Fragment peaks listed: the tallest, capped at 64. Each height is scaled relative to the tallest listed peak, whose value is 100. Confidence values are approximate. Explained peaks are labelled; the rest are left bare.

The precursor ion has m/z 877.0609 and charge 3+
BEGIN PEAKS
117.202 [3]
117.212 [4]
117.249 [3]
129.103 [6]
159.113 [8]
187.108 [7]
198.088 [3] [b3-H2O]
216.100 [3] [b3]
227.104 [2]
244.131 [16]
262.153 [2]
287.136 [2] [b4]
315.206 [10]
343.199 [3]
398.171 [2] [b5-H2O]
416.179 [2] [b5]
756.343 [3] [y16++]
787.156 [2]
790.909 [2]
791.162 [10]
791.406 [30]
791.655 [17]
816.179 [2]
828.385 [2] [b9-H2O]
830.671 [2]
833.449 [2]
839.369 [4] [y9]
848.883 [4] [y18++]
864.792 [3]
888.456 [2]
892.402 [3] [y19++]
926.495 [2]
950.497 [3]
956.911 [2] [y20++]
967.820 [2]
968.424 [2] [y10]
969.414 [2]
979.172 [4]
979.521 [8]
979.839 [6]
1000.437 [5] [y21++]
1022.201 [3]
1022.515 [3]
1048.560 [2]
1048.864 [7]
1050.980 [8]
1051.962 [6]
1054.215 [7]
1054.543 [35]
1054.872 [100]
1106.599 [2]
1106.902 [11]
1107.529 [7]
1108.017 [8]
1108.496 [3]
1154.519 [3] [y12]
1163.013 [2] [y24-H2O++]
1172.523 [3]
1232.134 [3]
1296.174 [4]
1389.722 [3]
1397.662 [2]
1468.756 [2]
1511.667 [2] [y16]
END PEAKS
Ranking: {"GSAAELTSESGQN[Deamidated]GGKSVEGTGSSSMGR": "high"}
Chemical formula: C101H169N33O47S
Calculated monoisotopic mass: 2628.1569 Da
Cleavages seen: 11 of 27
From protein: 4Fe-4S ferredoxin, iron-sulphur binding, conserved site (DEACI_1303, A0A8S0X498)
Location: 187-214
Residues whose order the peaks leave open: G1-A3, L6-T7, G11-Q12, N13-K16, S17-V18, G20-R28

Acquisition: Origin (species): Acididesulfobacillus acetoxydans. Sample conditions: strain: DSM 29876; material: cells; medium: anoxic basal medium with glycerol and yeast extract; time: mid-exponential phase; treatment: sulfate as electron acceptor (20 mM sulfate). Enzymatic digestion was performed using trypsin. Acquired on Orbitrap Exploris 480 with HCD.